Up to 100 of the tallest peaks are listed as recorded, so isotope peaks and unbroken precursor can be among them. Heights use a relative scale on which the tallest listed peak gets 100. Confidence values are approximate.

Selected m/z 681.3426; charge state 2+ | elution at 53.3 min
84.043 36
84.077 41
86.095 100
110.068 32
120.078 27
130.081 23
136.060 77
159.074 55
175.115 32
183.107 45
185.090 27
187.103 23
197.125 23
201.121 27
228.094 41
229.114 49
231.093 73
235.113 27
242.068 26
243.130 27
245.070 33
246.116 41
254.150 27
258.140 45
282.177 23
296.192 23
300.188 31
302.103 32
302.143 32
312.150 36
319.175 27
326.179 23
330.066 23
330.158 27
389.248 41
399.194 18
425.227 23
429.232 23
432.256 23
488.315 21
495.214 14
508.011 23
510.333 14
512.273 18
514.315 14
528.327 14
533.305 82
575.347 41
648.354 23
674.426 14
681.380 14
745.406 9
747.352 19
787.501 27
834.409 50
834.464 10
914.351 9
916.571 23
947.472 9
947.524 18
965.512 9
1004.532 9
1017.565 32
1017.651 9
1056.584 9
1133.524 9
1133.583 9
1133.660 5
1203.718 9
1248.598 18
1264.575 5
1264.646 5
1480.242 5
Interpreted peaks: 175.115 y1 +R, 319.175 y3 +SG, 432.256 y4 +L, 533.305 y5 +T, 648.354 y6 +D, 834.409 y7 +W, 947.472 y8 +L, 1004.532 y9 +G, 1133.583 y10 +E, 1248.598 y11 +D, 229.114 b2 +ID, 302.143 y3-NH3, 201.121 a2, 330.158 a3, 302.103 internal DEG, 84.043 imm. E-H2O, 86.095 imm. L/I
Putative peptide: IDEGLWDTLSGR
Probability: 0.99
Not ruled out: none
PTMs: none
Mass error: +6.1 ppm
Cleavages seen: 10 of 11
Neutral mass: 1360.671 Da
Order taken from the database: S10-G11

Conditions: The peptides come from proteins digested with trypsin.